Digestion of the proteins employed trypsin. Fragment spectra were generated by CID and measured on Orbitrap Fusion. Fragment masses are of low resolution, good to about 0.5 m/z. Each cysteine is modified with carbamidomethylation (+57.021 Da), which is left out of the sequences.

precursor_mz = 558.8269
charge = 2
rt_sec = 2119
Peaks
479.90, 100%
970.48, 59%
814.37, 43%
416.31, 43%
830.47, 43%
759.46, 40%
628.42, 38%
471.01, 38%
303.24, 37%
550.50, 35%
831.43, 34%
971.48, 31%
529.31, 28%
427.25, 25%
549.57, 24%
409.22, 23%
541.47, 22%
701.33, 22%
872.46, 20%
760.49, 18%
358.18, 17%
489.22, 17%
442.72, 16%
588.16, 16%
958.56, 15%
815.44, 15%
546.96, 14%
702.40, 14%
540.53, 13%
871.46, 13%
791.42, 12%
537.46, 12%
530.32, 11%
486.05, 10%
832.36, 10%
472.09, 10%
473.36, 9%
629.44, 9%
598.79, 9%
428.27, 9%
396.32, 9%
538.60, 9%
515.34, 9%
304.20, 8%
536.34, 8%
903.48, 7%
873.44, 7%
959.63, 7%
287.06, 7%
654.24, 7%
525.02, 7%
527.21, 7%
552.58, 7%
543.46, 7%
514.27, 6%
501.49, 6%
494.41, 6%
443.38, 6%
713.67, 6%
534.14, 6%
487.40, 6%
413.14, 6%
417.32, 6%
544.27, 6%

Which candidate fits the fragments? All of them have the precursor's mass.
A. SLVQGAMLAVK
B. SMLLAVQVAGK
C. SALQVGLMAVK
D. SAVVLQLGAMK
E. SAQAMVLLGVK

SAQAMVLLGVK, candidate E. Matched b and y ions per candidate: 5 for A, 2 for B, 5 for C, 6 for D and 17 for E.

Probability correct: 99%
Peak annotations: [(303.24, "y3 +GVK"), (416.31, "y4 +L"), (529.31, "y5 +L"), (628.42, "y6 +V"), (759.46, "y7 +M"), (830.47, "y8 +A"), (958.56, "y9 +Q"), (479.90, "y9++"), (515.34, "y10++ +A"), (287.06, "b3 +SAQ"), (358.18, "b4 +A"), (489.22, "b5 +M"), (588.16, "b6 +V"), (701.33, "b7 +L"), (814.37, "b8 +L"), (871.46, "b9 +G"), (970.48, "b10 +V"), (417.32, "y4 isotope"), (530.32, "y5 isotope"), (629.44, "y6 isotope"), (760.49, "y7 isotope"), (815.44, "b8 isotope"), (959.63, "y9 isotope"), (971.48, "b10 isotope")]